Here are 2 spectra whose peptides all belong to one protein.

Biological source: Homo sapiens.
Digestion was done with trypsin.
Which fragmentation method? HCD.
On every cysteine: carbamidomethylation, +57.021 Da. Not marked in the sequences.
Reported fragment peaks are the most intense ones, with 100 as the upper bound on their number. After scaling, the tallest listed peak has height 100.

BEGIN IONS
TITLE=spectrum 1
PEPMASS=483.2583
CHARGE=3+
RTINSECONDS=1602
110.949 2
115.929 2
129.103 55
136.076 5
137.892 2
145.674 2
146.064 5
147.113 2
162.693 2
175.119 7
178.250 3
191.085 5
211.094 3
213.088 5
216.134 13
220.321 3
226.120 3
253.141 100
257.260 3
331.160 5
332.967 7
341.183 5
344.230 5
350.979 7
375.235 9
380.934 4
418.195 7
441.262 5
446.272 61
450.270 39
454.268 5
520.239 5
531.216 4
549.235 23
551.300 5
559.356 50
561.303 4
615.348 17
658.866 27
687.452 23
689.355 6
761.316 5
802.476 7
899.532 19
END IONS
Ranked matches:
1. MSKSDPDKLATVR - very high
Fragment ions: 175.12 y1; 191.09 a2; 213.09 int(DP); 216.13 int(SK); 331.16 int(KSD); 341.18 int(PDK); 344.23 y6^2; 375.24 y3; 418.20 int(SKSD); 441.26 y8-18^2; 446.27 y4; 450.27 y8^2; 454.27 int(PDKL); 549.24 b5; 551.30 y10^2; 559.36 y5; 615.35 y11^2; 658.87 y12^2; 687.45 y6; 761.32 b7; 802.48 y7; 899.53 y8

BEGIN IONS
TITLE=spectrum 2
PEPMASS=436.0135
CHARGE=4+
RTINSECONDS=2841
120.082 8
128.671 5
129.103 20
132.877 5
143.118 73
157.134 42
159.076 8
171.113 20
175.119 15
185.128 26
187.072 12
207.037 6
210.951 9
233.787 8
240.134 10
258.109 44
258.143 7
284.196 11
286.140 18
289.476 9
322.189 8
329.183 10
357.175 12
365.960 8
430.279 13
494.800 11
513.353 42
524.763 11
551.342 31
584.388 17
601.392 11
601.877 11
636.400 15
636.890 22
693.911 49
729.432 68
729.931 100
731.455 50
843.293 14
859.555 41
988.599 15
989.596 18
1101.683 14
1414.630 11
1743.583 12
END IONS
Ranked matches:
1. LAVADAVIEKFAPIKR - very high
Fragment ions: 120.08 Imm-F; 143.12 int(AV-28); 157.13 a2; 159.08 int(AD-28); 171.11 int(AV); 175.12 y1; 185.13 b2; 187.07 int(AD); 240.13 int(EK-18); 258.11 int(ADA); 258.14 int(EK); 284.20 b3; 286.14 int(VAD); 430.28 y7^2; 494.80 y8^2; 513.35 y4; 551.34 y9^2; 584.39 y5; 636.40 y11^2; 693.91 y12^2; 729.43 y13^2; 729.93 y13^2 M+1; 731.46 y6; 859.56 y7; 988.60 y8; 989.60 y8 M+1; 1101.68 y9

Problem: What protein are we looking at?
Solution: Tryptophan--tRNA ligase, mitochondrial (WARS2, Q9UGM6).

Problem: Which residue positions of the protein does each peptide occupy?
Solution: MSKSDPDKLATVR (227-239), LAVADAVIEKFAPIKR (304-319).

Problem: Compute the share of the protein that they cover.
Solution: 8% of the protein: 29 of 360 residues.